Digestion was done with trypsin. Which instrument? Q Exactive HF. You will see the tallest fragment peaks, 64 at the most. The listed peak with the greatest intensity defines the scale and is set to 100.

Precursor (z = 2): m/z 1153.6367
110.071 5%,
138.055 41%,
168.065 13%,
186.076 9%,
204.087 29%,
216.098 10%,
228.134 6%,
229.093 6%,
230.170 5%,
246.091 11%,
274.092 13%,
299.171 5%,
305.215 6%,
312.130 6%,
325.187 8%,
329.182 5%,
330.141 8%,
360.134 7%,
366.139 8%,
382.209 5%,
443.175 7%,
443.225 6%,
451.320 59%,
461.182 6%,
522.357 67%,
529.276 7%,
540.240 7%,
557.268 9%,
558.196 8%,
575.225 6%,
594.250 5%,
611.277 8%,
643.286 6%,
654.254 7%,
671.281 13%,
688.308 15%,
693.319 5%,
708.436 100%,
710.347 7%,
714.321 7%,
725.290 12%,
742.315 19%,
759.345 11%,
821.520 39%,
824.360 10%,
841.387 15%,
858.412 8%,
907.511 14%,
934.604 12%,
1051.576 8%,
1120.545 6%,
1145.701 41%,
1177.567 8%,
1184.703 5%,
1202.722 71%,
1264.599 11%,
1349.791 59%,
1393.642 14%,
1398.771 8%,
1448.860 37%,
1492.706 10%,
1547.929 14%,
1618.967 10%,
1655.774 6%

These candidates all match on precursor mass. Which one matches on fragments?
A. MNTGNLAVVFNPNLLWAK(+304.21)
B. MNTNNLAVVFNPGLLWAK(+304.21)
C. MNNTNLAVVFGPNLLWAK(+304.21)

Option C, MNNTNLAVVFGPNLLWAK(+304.21).

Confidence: 0.99
Marked peaks: 216.10 = NT internal; 228.13 = NL internal; 229.09 = NN internal; 246.09 = b2; 299.17 = NLA internal; 305.22 = intact tag; 312.13 = NNT-H2O internal; 325.19 = PNL internal; 329.18 = TNL internal; 330.14 = NNT internal; 360.13 = b3; 382.21 = GPNL internal; 443.18 = b4-H2O; 443.23 = NTNL internal; 451.32 = y1; 461.18 = b4; 522.36 = y2; 558.20 = b5-NH3; 575.23 = b5; 671.28 = b6-NH3; 688.31 = b6; 708.44 = y3; 742.32 = b7-NH3; 759.35 = b7; 821.52 = y4; 841.39 = b8-NH3; 858.41 = b8; 934.60 = y5; 1145.70 = y7; 1202.72 = y8; 1349.79 = y9; 1448.86 = y10; 1547.93 = y11; 1618.97 = y12